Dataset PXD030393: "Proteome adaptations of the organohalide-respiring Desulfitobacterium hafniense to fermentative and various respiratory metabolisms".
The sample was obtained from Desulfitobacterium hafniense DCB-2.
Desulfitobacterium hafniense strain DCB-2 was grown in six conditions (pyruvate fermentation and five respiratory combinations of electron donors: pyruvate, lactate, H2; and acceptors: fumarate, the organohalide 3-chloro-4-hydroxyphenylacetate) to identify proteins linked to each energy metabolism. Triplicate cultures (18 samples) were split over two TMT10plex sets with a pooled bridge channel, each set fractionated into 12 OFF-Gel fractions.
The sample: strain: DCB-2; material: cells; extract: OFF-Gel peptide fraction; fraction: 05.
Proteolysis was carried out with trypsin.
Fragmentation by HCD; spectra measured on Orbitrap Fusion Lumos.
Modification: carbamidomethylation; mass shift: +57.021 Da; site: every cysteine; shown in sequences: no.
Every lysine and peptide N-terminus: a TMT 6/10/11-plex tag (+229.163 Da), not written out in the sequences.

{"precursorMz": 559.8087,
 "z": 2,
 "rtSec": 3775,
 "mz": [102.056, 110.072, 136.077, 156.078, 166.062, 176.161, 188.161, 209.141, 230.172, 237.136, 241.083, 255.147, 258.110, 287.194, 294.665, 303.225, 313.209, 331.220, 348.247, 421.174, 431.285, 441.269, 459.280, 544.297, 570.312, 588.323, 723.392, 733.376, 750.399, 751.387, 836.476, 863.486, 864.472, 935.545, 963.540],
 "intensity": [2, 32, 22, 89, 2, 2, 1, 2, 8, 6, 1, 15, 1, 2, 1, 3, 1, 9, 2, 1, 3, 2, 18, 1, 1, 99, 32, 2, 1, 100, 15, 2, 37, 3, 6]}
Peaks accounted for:
156.08 y1
255.15 y2
331.22 b1
459.28 b2
588.32 b3
751.39 b4
864.47 b5
963.54 b6
237.14 y2-H2O
441.27 b2-H2O
570.31 b3-H2O
733.38 b4-H2O
303.23 a1
431.29 a2
723.39 a4
836.48 a5
935.55 a6
258.11 QE internal
421.17 QEY internal
102.06 immonium E
110.07 immonium H
136.08 immonium Y
230.17 tag ion
Possible peptides:
#1 TQEYIVH 99%
Modifications: only the fixed ones
Formula: C48[13C]4H80N11[15N]O15
Calculated mass: 1117.5971 Da
Mass error: +5.2 ppm
Share of listed intensity explained: 97%
Cleavages seen: 6 of 6
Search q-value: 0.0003
Measured neutral mass: 1117.603 Da
Cleavage: one end was not made by the enzyme
Residues whose order the peaks leave open: none